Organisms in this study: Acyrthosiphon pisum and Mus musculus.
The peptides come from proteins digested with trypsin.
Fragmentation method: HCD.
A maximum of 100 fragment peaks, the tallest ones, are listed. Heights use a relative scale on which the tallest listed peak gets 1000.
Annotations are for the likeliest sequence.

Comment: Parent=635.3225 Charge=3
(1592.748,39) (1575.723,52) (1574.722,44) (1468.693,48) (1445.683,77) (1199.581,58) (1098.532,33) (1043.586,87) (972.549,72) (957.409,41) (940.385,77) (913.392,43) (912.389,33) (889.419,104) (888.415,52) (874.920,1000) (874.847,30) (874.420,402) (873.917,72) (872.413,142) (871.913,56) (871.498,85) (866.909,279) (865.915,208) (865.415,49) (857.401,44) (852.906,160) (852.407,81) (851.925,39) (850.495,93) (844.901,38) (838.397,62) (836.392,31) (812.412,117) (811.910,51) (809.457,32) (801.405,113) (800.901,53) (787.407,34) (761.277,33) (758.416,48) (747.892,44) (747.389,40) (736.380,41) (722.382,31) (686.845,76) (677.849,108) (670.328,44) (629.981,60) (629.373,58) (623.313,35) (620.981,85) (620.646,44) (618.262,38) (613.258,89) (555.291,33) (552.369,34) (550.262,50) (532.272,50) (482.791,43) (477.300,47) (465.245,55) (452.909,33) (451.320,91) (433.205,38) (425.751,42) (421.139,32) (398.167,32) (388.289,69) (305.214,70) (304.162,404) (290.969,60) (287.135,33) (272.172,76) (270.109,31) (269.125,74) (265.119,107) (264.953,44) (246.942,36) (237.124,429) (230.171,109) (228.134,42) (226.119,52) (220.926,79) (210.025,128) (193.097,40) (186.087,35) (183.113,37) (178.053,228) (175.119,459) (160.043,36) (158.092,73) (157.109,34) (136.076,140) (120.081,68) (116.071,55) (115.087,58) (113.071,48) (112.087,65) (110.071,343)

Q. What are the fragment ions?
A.
- 175.12: y1 +R
- 304.16: y2 +E
- 433.21: y3 +E
- 532.27: y4 +V
- 482.79: y5(2+) +K(+304.21)
- 677.85: y8(2+) +TC(+57.02)E
- 265.12: b2 +TY
- 550.26: b4 +ER
- 940.39: b7 +TC(+57.02)E
- 686.85: b8(2+) +K(+304.21)
- 736.38: b9(2+) +V
- 800.90: b10(2+) +E
- 157.11: y1-H2O
- 158.09: y1-NH3
- 287.14: y2-NH3
- 747.39: y9-NH3(2+)
- 811.91: y10-NH3(2+)
- 237.12: a2
- 912.39: a7
- 722.38: internal C(+57.02)EK(+304.21)
- 112.09: R-NH3 immonium
- 136.08: Y immonium
- 305.21: tag ion
- 747.89: y9-NH3(2+) M+1

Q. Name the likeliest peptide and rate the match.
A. TYERTC(+57.02)EK(+304.21)VEER
Certainty: 0.99

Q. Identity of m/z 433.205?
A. The ion at m/z 433.205 is y3, corresponding to the last 3 residues (EER), charge 1+.

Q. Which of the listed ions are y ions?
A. y1, y2, y3, y4, y5 and y8.

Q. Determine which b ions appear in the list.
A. b2, b4, b7, b8, b9 and b10.

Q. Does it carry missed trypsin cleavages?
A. 2 in total, after R4 and K8.